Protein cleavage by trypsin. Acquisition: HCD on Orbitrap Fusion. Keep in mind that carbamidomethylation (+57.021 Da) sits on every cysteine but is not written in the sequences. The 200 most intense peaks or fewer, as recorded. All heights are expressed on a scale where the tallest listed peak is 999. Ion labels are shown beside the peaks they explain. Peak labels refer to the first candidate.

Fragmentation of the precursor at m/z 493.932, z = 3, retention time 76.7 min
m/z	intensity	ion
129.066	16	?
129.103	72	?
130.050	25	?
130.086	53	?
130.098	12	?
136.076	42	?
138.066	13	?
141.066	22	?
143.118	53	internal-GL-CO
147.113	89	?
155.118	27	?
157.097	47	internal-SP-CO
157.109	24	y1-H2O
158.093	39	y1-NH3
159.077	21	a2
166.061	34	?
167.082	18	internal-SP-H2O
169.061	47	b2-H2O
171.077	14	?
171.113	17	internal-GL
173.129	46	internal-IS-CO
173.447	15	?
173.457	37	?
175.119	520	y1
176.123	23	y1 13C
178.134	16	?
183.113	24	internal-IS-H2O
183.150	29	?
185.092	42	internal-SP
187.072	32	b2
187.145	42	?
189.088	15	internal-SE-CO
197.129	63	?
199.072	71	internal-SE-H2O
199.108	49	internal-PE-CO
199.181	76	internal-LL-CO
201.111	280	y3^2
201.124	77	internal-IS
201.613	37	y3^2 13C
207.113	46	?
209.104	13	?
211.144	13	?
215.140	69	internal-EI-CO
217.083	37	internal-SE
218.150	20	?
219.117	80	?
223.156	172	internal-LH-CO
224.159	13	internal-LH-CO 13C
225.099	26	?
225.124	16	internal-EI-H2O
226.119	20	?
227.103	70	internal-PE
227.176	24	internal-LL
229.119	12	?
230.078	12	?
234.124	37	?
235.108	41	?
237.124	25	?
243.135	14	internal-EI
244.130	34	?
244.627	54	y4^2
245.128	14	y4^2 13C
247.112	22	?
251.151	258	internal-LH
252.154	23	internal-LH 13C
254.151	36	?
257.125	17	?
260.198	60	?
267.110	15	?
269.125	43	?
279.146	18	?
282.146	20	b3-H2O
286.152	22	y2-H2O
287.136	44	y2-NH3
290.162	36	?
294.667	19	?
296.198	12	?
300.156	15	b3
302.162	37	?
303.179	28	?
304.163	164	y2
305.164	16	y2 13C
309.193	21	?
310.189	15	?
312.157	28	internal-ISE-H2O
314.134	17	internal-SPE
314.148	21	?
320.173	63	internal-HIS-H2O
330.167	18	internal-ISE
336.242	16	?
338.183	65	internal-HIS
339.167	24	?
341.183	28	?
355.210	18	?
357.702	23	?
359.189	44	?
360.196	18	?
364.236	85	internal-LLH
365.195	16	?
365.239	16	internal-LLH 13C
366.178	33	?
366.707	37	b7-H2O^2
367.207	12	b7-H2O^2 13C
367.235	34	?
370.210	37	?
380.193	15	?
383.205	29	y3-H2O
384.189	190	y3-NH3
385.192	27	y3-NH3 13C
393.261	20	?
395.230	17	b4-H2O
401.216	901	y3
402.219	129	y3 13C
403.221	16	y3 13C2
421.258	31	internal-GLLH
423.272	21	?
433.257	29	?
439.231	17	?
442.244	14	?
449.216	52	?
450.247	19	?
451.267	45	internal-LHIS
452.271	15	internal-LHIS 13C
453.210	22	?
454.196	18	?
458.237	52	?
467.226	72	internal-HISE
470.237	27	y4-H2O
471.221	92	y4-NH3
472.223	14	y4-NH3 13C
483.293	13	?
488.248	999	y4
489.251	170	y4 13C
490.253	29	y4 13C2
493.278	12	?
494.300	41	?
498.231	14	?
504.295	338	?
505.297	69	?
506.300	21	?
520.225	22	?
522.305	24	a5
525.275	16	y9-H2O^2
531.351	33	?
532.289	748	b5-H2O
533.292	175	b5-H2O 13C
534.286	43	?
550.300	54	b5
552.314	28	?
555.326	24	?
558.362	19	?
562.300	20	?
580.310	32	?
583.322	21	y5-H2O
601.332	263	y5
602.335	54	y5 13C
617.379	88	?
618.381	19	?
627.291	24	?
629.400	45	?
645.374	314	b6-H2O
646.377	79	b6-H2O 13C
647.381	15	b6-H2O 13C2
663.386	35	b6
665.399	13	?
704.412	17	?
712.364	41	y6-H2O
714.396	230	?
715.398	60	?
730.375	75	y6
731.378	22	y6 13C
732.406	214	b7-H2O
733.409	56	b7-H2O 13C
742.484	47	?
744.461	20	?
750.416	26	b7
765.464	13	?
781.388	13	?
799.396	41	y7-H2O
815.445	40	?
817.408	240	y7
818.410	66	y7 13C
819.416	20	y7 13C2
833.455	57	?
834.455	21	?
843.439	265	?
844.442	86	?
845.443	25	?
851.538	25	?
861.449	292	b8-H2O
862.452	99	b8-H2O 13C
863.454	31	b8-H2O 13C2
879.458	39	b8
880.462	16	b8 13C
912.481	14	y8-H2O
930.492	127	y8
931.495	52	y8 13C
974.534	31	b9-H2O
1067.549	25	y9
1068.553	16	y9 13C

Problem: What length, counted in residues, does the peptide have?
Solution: It contains 13 residues.

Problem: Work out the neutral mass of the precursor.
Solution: Taking the proton mass 1.00728 off the m/z and then multiplying by 3 gives 1478.774 Da.

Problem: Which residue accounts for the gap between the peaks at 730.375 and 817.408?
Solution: They sit 87.033 apart, and that matches serine (S) (residue mass 87.032).

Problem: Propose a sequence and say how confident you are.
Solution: EGLLHISEISPER
Confidence: almost certain, 99%

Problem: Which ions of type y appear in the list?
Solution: y1, y2, y3, y4, y5, y6, y7, y8 and y9.

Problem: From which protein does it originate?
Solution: Polyribonucleotide nucleotidyltransferase (pnp, Q8RIA1), residues 658 to 670.

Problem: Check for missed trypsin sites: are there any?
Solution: Missed cleavages: none.

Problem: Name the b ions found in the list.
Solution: b2, b3, b5, b6, b7 and b8.